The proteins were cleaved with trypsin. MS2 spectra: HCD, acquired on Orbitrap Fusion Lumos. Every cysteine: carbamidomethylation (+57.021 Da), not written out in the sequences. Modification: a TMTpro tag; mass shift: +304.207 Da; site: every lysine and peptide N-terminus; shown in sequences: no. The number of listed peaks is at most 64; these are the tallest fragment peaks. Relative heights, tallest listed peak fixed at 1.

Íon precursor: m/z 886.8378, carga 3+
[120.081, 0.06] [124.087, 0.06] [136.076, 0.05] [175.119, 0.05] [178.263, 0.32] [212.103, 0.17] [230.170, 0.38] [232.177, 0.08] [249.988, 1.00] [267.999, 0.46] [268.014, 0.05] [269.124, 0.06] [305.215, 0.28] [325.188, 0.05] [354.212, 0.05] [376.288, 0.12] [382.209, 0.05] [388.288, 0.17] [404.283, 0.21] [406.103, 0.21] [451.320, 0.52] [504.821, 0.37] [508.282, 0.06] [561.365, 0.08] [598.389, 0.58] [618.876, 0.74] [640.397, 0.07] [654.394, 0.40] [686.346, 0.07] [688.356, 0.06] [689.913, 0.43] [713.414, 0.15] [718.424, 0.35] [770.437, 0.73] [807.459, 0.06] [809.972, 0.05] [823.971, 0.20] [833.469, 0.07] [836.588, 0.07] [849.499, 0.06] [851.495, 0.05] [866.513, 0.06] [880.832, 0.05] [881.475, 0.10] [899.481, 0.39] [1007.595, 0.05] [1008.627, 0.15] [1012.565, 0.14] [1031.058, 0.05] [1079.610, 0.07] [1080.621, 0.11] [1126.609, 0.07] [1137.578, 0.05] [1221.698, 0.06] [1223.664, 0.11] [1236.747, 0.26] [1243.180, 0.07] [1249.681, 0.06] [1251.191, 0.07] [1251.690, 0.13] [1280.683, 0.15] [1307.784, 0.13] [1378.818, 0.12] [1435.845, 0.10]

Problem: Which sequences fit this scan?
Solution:
* VKGDLDAAGPNLEGDFK: near certain, 99%

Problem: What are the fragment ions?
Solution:
- 451.320: y1
- 598.389: y2
- 713.414: y3
- 770.437: y4
- 899.481: y5
- 1012.565: y6
- 1126.609: y7
- 1223.664: y8
- 1280.683: y9
- 404.283: b1
- 836.588: b2
- 1008.627: b4
- 504.821: b4^2
- 561.365: b5^2
- 1236.747: b6
- 618.876: b6^2
- 1307.784: b7
- 654.394: b7^2
- 1378.818: b8
- 689.913: b8^2
- 1435.845: b9
- 718.424: b9^2
- 823.971: b11^2
- 1031.058: b15^2
- 881.475: y5-H2O
- 376.288: a1
- 880.832: parent-H2O^3
- 212.103: internal PN
- 269.124: internal GPN
- 325.188: internal PNL
- 382.209: internal GPNL
- 120.081: imm. F
- 305.215: tag ion

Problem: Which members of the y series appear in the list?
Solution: y1, y2, y3, y4, y5, y6, y7, y8 and y9.

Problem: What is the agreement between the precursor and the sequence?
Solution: Calc. m/z 886.8355, error +2.6 ppm.

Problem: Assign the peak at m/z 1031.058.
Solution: m/z 1031.058 = b15^2; the first 15 residues (VKGDLDAAGPNLEGD), charge 2+.

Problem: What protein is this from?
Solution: AHNAK nucleoprotein (Ahnak, E9Q616), residues 3157 to 3173.